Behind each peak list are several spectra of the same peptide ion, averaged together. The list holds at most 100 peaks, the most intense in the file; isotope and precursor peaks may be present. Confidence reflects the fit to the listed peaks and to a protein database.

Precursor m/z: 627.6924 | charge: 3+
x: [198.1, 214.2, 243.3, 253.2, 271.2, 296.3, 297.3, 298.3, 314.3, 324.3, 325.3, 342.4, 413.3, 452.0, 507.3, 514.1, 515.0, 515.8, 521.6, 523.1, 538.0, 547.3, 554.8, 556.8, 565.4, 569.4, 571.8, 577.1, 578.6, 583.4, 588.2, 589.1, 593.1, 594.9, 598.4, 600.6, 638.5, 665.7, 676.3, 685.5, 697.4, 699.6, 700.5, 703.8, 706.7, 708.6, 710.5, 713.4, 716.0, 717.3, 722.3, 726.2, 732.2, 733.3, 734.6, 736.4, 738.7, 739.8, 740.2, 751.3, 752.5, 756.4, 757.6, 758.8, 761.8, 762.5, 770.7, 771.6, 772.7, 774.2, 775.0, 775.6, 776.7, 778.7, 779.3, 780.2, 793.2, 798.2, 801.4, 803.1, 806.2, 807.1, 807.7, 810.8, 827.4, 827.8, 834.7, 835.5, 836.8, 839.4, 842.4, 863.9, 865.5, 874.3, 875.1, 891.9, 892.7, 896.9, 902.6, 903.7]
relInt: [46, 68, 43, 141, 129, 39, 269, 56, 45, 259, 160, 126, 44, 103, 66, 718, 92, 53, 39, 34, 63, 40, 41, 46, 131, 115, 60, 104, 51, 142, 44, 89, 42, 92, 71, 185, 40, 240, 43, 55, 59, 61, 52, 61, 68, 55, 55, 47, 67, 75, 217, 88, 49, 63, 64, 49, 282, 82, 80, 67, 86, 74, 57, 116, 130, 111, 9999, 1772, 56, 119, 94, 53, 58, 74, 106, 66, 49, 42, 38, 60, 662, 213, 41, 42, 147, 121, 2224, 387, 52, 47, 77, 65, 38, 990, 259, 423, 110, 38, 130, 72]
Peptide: VNGAPLSLVQPEILRM(+15.99)K
Confidence: very high
PTMs: oxidation on M16
Elemental formula: C83H145N23O24S
Calculated mass: 1880.0554 Da
Intensity explained: 59%
Stretches of unproven order: S7-K17
Fragment annotation:
b4-H2O+ 324.3
y13+++ 514.1
y11++ 665.7
y12++ 722.3
y13++ 770.7
y14++ 806.2
y15++ 834.7
y16++ 891.9

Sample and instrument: Derived from Schizosaccharomyces pombe. Fragmentation by CID. Fragments were measured at unit resolution, so match them within 0.5 m/z.